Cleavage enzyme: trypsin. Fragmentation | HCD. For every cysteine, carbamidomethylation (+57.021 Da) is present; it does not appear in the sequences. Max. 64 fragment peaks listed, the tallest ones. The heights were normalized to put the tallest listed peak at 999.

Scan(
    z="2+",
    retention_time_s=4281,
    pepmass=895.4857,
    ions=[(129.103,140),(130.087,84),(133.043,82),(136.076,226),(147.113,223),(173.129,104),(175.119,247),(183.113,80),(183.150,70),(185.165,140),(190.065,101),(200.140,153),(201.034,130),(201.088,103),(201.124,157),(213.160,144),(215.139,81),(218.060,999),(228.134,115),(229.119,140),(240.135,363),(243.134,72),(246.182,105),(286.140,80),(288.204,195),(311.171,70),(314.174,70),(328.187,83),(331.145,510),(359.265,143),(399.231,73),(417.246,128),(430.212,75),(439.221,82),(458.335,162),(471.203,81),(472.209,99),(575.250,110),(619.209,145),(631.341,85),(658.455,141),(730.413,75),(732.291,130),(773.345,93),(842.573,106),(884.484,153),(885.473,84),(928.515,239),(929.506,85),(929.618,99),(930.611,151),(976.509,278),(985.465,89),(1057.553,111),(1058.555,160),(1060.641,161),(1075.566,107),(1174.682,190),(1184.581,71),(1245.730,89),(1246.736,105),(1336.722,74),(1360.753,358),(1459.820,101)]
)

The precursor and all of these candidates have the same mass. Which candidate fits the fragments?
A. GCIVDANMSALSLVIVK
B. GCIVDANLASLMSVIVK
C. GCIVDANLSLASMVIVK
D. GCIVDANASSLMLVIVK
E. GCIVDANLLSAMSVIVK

Choose A, GCIVDANMSALSLVIVK. Looking at matched b and y ions, we get 15 for A, 13 for B, 13 for C, 13 for D and 13 for E.

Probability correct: 99%
Fragment matches: y1-H2O at 129.103; y1-NH3 at 130.087; imm C(cam) at 133.043; y1 at 147.113; a2 at 190.065; b2 at 218.060; y2 at 246.182; VDA internal at 286.140; IVD internal at 328.187; b3 at 331.145; y3 at 359.265; b4 at 430.212; y4 at 458.335; y6 at 658.455; y14++ at 730.413; y8 at 842.573; y10 at 1060.641; y11 at 1174.682; y12 at 1245.730; y12 isotope at 1246.736; y13 at 1360.753; y14 at 1459.820